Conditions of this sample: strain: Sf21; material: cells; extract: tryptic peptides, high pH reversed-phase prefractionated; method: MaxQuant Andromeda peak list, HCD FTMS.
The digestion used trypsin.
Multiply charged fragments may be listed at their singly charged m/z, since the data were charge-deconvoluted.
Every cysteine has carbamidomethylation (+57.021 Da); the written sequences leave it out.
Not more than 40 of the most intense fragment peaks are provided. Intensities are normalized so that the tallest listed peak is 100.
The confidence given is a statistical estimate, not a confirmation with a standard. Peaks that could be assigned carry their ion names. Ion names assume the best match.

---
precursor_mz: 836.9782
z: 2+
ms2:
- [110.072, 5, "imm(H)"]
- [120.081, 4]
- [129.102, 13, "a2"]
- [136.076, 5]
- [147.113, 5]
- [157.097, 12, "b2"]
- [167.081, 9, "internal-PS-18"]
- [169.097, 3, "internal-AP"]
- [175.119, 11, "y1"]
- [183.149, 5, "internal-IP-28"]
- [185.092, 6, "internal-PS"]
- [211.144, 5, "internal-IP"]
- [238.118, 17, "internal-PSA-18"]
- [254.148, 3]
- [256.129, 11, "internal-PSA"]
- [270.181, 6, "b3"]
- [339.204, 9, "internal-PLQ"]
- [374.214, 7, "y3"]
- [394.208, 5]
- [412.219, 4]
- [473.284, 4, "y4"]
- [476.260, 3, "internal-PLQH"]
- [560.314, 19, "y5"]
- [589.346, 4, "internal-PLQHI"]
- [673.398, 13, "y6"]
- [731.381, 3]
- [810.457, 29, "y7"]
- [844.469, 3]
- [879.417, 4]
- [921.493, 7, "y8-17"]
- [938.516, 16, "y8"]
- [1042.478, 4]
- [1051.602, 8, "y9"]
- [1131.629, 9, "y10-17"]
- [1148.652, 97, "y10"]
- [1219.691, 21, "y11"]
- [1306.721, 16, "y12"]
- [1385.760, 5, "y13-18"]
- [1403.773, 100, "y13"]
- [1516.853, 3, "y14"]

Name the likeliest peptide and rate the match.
{"GVIPSAPLQHISVAQR": "99%"}

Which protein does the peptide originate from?
Pyruvate dehydrogenase E1 component subunit alpha (LOC118271154, A0A9R0D773, Spodoptera frugiperda), residues 383 to 398 (shared; other genes: 1).

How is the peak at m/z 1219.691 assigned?
You are looking at y11 at m/z 1219.691, which corresponds to the last 11 residues (APLQHISVAQR), charge 1+.

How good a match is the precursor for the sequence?
-0.1 ppm, based on a calculated m/z of 836.9783.

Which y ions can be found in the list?
y1, y3, y4, y5, y6, y7, y8, y9, y10, y11, y12, y13 and y14.